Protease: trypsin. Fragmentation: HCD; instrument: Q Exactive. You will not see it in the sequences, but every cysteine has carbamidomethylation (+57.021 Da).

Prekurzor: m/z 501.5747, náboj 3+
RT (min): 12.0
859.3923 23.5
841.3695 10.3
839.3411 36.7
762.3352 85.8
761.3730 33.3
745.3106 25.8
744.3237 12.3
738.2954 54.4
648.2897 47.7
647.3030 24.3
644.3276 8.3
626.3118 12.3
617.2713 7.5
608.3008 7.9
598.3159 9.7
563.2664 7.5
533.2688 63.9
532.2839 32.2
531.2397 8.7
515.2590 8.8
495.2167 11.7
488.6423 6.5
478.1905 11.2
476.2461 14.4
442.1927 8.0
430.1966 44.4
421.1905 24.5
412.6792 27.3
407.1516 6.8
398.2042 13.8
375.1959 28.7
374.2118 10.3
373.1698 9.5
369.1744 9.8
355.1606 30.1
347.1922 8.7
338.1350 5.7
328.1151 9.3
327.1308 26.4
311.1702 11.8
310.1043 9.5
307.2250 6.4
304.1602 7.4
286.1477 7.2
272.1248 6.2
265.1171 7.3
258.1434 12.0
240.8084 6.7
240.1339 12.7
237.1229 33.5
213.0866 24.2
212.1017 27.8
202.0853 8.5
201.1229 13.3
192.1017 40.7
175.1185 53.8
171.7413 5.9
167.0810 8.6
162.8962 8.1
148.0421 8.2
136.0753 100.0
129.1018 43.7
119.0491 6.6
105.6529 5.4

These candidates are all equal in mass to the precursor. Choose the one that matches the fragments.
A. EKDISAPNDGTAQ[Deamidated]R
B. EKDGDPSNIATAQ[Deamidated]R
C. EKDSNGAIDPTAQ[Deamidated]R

Choose A, EKDISAPNDGTAQ[Deamidated]R.

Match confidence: 98%
Fragment matches: 762.3352 [y7], 533.2688 [y5], 175.1185 [y1], 648.2897 [y6], 430.1966 [y8²⁺], 355.1606 [b3-H2O], 375.1959 [y3], 212.1017 [internal PN], 327.1308 [internal PND], 745.3106 [y7-NH3], 421.1905 [y8-H2O²⁺], 859.3923 [y8], 476.2461 [y4], 201.1229 [internal IS], 240.1339 [b2-H2O], 744.3237 [y7-H2O], 626.3118 [b6-H2O], 258.1434 [b2], 841.3695 [y8-H2O], 373.1698 [b3], 515.2590 [y5-H2O], 644.3276 [b6], 304.1602 [y2], 286.1477 [y2-H2O]